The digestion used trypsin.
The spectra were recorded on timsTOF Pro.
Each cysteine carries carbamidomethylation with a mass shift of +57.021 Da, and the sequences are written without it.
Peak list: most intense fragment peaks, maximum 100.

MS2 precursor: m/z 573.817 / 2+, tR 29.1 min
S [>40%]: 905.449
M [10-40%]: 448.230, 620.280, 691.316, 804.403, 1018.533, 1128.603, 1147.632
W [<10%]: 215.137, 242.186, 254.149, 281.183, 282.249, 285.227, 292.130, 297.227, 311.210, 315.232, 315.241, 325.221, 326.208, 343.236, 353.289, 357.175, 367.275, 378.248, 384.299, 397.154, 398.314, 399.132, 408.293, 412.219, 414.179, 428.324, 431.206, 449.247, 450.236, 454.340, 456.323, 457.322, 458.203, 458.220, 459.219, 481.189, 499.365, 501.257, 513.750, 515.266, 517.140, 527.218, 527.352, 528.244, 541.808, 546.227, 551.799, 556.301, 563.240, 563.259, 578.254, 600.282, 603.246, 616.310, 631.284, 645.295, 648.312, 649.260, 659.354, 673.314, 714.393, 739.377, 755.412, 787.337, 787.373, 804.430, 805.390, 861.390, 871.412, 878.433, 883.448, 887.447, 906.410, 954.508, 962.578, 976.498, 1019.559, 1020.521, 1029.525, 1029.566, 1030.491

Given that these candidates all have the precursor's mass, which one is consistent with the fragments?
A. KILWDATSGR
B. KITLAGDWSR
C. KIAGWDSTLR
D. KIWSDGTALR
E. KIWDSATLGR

Candidate B, KITLAGDWSR. Matched b and y ions stand at 3 for A, 11 for B, 3 for C, 3 for D and 3 for E.

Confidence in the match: 99%
Assigned peaks: 215.137 = internal-IT, 242.186 = b_2, 315.241 = a_3, 325.221 = b_3-H2O, 326.208 = b_3-NH3, 343.236 = b_3, 357.175 = internal-LAGD, 428.324 = a_4, 431.206 = y_3-NH3, 448.230 = y_3, 456.323 = b_4, 499.365 = a_5, 501.257 = y_9-NH3^2, 527.352 = b_5, 546.227 = y_4-NH3, 563.259 = y_4, 603.246 = y_5-NH3, 620.280 = y_5, 673.314 = y_6-H2O, 691.316 = y_6, 787.373 = y_7-NH3, 804.403 = y_7, 887.447 = y_8-H2O, 905.449 = y_8, 954.508 = b_9-H2O, 1018.533 = y_9